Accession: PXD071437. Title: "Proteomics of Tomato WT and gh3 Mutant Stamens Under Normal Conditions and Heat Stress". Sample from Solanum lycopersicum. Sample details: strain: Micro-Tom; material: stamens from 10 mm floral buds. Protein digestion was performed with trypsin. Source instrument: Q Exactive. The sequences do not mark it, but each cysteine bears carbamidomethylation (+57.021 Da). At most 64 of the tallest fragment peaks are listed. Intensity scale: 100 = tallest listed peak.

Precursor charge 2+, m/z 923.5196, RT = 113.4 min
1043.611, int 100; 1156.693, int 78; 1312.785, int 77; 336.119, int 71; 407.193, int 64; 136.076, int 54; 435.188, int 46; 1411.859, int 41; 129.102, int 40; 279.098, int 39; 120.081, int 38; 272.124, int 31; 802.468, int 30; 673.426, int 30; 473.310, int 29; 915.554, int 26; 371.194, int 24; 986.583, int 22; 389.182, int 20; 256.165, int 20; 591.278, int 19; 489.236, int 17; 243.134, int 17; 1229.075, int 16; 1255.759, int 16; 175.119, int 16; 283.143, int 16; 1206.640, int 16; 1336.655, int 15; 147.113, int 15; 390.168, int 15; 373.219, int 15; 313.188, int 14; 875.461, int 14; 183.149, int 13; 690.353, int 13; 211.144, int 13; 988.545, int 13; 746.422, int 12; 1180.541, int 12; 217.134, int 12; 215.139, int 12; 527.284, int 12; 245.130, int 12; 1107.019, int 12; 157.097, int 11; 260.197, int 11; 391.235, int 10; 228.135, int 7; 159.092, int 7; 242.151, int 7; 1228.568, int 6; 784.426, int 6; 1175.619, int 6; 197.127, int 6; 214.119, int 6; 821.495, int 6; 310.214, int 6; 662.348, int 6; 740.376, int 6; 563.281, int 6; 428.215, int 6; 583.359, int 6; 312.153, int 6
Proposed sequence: YDGVVGVLGAIESINVLK
P(correct): 99%
Modifications: none
Molecular formula: C84H140N20O26
Observed mass: 1845.025 Da
Order not fixed by the main ion series: Y1-D2, S13-I14, N15-V16
Ion assignments:
- y10, 1043.611
- y11, 1156.693
- y13, 1312.785
- b3, 336.119
- a4, 407.193
- Y immonium, 136.076
- b4, 435.188
- y14, 1411.859
- y1-18, 129.102
- b2, 279.098
- int(DGV), 272.124
- y7, 802.468
- y6, 673.426
- y4, 473.310
- y8, 915.554
- int(DGVV), 371.194
- y9, 986.583
- int(GVV), 256.165
- b6, 591.278
- int(IE), 243.134
- y12, 1255.759
- y1, 147.113
- int(GVVG), 313.188
- b7, 690.353
- int(IE-28), 215.139
- int(GV), 157.097
- y2, 260.197
- int(IN), 228.135
- int(LGA), 242.151
- int(NV), 214.119
- a7, 662.348
- a6, 563.281